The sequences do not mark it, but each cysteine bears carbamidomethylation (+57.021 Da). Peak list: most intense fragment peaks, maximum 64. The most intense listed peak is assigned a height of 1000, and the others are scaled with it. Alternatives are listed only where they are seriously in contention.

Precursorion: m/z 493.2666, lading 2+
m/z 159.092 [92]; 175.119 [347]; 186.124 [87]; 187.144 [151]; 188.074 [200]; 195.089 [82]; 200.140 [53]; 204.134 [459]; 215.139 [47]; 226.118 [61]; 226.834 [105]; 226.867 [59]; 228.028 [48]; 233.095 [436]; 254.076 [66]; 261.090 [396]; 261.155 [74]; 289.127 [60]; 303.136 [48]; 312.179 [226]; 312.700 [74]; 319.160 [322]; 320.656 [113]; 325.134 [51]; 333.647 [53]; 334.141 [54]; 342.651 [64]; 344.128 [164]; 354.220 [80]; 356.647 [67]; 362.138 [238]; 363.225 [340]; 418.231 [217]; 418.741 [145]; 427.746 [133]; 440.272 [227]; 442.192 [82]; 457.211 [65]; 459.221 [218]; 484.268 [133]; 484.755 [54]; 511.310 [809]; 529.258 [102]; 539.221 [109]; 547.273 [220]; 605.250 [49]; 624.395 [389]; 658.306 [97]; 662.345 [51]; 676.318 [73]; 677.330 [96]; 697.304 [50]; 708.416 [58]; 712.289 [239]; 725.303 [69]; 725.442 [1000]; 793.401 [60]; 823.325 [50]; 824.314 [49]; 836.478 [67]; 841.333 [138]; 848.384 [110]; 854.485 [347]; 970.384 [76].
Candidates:
  METIAKHR | 0.99
Elemental formula: C41H72N14O12S | Monoisotopic mass: 984.5175 Da | Precursor mass error: +1.2 ppm | Matched intensity: 58% | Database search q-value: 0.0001 | Order taken from the database: none
What each peak is: y1 = 175.12, y2 = 312.18, y3 = 440.27, y4 = 511.31, y5 = 624.40, y5(2+) = 312.70, y6 = 725.44, y6(2+) = 363.23, y7 = 854.49, y7(2+) = 427.75, b2 = 261.09, b3 = 362.14, y6-NH3 = 708.42, y6-H2O(2+) = 354.22, y7-H2O = 836.48, y7-H2O(2+) = 418.74, b3-H2O = 344.13, b4-H2O = 457.21, b7-H2O = 793.40, a2 = 233.10, a3 = 334.14, parent-NH3(2+) = 484.76, internal-TI-CO = 187.14, internal-AK = 200.14, internal-TI = 215.14

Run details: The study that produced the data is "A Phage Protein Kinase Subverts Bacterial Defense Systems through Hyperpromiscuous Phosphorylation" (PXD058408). Source species: Escherichia coli. The sample: material: cells. Protease used: trypsin. The data were collected using HCD fragmentation.